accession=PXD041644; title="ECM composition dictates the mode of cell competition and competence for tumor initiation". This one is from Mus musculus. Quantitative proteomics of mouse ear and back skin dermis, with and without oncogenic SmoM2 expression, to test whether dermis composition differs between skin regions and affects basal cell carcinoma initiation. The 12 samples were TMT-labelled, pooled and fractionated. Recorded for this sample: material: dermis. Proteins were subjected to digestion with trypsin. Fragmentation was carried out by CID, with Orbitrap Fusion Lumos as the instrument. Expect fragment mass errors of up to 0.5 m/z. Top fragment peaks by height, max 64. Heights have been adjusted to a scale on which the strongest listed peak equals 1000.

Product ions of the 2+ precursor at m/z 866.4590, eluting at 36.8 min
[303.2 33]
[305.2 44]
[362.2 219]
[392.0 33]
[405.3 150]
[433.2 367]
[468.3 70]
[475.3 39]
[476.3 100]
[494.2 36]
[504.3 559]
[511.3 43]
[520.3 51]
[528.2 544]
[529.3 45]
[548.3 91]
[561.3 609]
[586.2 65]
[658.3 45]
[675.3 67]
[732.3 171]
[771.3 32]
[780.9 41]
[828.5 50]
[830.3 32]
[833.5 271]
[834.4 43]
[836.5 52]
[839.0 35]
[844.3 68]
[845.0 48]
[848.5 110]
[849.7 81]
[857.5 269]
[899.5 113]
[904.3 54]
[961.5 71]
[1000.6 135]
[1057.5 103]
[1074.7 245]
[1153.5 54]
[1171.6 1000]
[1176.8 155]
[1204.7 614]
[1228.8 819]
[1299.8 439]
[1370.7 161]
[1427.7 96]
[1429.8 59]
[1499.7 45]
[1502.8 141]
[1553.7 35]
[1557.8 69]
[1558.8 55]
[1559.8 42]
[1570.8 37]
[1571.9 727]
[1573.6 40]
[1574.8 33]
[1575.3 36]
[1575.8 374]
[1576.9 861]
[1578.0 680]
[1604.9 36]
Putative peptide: (+304.21)-GAAGPP(+15.99)GATGFPGAAGR - 75%; alternatively none of these - 25%
Precursor neutral mass: 1730.903 Da
Fragment assignments:
1171.6  y13
1228.8  y14
1204.7  b11
561.3  b4
504.3  b3
528.2  y6
1299.8  y15
433.2  b2
833.5  y9
857.5  parent-H2O^2+
1074.7  y12
362.2  b1
732.3  y8
1370.7  y16
1176.8  a11
405.3  a2
1000.6  b9
899.5  b8
1057.5  b10 or y12-NH3
476.3  a3
961.5  y11
1557.8  b16
675.3  y7
1429.8  b14
1558.8  b16 isotope
1153.5  y13-H2O
904.3  y10
828.5  b7
529.3  y6 isotope
511.3  y6-NH3
834.4  y9 isotope
303.2  y3
771.3  b6